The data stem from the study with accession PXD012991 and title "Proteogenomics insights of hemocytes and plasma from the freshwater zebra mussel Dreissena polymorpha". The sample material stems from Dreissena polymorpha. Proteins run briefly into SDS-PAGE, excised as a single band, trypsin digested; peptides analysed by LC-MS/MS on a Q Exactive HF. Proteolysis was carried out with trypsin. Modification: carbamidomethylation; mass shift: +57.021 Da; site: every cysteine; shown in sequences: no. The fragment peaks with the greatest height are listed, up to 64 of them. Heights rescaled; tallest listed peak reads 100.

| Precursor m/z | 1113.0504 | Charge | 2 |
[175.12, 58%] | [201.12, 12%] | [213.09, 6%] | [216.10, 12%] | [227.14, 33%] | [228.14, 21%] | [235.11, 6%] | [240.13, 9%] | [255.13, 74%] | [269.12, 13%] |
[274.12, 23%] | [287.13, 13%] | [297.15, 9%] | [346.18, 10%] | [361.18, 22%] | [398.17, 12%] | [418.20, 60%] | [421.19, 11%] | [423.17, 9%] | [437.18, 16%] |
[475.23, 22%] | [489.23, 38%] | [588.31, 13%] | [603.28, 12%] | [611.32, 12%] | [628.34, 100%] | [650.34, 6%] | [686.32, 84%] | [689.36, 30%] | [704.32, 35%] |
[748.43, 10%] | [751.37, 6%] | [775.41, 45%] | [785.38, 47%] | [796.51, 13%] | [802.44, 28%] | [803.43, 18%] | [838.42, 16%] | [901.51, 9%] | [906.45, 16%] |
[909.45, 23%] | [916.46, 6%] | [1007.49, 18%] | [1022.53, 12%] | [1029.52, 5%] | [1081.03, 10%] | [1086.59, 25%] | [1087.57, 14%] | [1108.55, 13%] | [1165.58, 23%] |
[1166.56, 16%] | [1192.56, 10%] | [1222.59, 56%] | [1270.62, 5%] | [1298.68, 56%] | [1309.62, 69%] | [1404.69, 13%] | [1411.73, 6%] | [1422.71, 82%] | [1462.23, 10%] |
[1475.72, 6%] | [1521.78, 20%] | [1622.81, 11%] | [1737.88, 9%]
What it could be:
1) [Delta:H(2)C(2)]-DLYANTVLSGGTTMFPGIADR: 90%
Modifications: an acetaldehyde adduct on the N-terminus | Calculated monoisotopic mass: 2224.0834 Da | Precursor error: +1.3 ppm | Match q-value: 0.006 | Precursor neutral mass: 2224.086 Da
Explained peaks:
[175.12, 58%] [y(1)] | [201.12, 12%] [internal-TV] | [213.09, 6%] [none] | [216.10, 12%] [internal-NT] | [227.14, 33%] [a(2)] | [228.14, 21%] [none] | [235.11, 6%] [internal-YA] | [240.13, 9%] [none] | [255.13, 74%] [b(2)] | [269.12, 13%] [internal-ANT-H2O] |
[274.12, 23%] [none] | [287.13, 13%] [internal-ANT] | [297.15, 9%] [none] | [346.18, 10%] [none] | [361.18, 22%] [y(3)] | [398.17, 12%] [none] | [418.20, 60%] [b(3)] | [421.19, 11%] [none] | [423.17, 9%] [none] | [437.18, 16%] [none] |
[475.23, 22%] [none] | [489.23, 38%] [b(4)] | [588.31, 13%] [none] | [603.28, 12%] [b(5)] | [611.32, 12%] [y(6)-NH3] | [628.34, 100%] [y(6)] | [650.34, 6%] [none] | [686.32, 84%] [b(6)-H2O] | [689.36, 30%] [none] | [704.32, 35%] [b(6)] |
[748.43, 10%] [none] | [751.37, 6%] [none] | [775.41, 45%] [y(7)] | [785.38, 47%] [b(7)-H2O] | [796.51, 13%] [none] | [802.44, 28%] [none] | [803.43, 18%] [none] | [838.42, 16%] [none] | [901.51, 9%] [none] | [906.45, 16%] [y(8)] |
[909.45, 23%] [none] | [916.46, 6%] [none] | [1007.49, 18%] [y(9)] | [1022.53, 12%] [none] | [1029.52, 5%] [none] | [1081.03, 10%] [none] | [1086.59, 25%] [none] | [1087.57, 14%] [none] | [1108.55, 13%] [y(10)] | [1165.58, 23%] [y(11)] |
[1166.56, 16%] [none] | [1192.56, 10%] [none] | [1222.59, 56%] [y(12)] | [1270.62, 5%] [none] | [1298.68, 56%] [none] | [1309.62, 69%] [y(13)] | [1404.69, 13%] [y(14)-H2O] | [1411.73, 6%] [none] | [1422.71, 82%] [y(14)] | [1462.23, 10%] [none] |
[1475.72, 6%] [none] | [1521.78, 20%] [y(15)] | [1622.81, 11%] [y(16)] | [1737.88, 9%] [none]